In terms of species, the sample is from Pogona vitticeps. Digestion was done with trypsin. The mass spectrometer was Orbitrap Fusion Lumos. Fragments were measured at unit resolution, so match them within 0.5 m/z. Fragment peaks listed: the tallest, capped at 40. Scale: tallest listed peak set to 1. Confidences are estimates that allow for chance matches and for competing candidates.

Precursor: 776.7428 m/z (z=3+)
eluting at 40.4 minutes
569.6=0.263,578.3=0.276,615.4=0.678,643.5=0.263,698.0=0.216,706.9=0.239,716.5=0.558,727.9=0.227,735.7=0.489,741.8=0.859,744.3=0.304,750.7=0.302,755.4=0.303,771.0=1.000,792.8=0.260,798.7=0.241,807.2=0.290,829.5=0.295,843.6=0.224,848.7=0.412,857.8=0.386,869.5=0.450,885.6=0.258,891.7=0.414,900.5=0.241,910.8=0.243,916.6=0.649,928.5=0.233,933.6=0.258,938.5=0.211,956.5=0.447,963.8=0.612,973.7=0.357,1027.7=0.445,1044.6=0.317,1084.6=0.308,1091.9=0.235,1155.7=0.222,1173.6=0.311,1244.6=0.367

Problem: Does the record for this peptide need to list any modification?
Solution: No modifications to list.

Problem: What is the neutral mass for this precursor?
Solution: 2327.207 Da [(m/z − 1.00728) × 3].

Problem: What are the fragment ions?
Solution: y5 615.4; y6 716.5; y7 829.5; y8 916.6; y9 1044.6; y10 1173.6; y11 1244.6; b7 755.4; b8 869.5; b9 956.5; b10 1084.6; b11 1155.7; b13^2 706.9; b14^2 750.7; b15^2 807.2; b16^2 857.8; b18^2 963.8; b19^2 1027.7; b20^2 1091.9; b9-18 938.5; b13-18^2 698.0; b11^2 or y10-18^2 578.3; prec-18^3 771.0

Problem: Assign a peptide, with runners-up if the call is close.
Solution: LALTREANSKAEQSITPDQQK
Estimated confidence: 0.99

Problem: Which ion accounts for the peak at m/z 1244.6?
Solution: m/z 1244.6, ion y11, the last 11 residues (AEQSITPDQQK), charge 1+.

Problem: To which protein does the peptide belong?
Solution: Protein kinase C and casein kinase substrate in neurons protein 1 isoform X1 (PACSIN1, A0ABM5G786), residues 169 to 189.

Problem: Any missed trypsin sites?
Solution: 2 altogether: after R5 and K10.

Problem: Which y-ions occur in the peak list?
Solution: y5, y6, y7, y8, y9, y10 and y11.